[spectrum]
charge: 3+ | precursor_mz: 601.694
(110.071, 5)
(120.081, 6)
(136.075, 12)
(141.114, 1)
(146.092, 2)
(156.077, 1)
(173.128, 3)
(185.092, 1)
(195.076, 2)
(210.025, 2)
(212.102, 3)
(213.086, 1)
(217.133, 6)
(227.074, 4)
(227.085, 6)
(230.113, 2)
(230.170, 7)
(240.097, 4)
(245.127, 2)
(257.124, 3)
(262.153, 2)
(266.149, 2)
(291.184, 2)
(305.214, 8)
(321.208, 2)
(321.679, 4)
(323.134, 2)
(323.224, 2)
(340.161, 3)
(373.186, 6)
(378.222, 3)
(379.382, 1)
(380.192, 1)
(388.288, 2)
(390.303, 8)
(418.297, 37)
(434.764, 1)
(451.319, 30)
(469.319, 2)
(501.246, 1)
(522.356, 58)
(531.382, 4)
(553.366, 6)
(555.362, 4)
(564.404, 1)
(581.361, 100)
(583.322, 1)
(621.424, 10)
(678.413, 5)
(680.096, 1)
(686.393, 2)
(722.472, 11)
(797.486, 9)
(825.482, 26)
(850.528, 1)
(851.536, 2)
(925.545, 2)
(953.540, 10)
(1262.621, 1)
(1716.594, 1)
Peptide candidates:
* (tmtpro)-LYPFQQTVAK(tmtpro) - 0.99
PTMs: a TMTpro tag on the N-terminus and a TMTpro tag on K10
Molecular formula: C73[13C]14H137N15[15N]4O21
Matched intensity: 81%
Bond coverage: 9 of 9
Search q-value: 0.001
Measured neutral mass: 1802.060 Da
Specificity: one end was not made by the enzyme
Order not shown by the fragments: none
Peak assignments:
120.08	imm. F
136.08	imm. Y
212.10	int QT-H2O
217.13	int PF-CO
230.11	int QT
245.13	int PF
257.12	int QQ
305.21	whole tag
373.19	int PFQ
390.30	a1
418.30	b1
451.32	y1
501.25	int PFQQ
522.36	y2
553.37	a2
581.36	b2
621.42	y3
678.41	b3
722.47	y4
797.49	a4
825.48	b4
850.53	y5
925.55	a5
953.54	b5

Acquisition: The proteins were cleaved with trypsin. Data acquired on Orbitrap Exploris 480. The software merged each recognised isotope cluster into one peak at charge 1.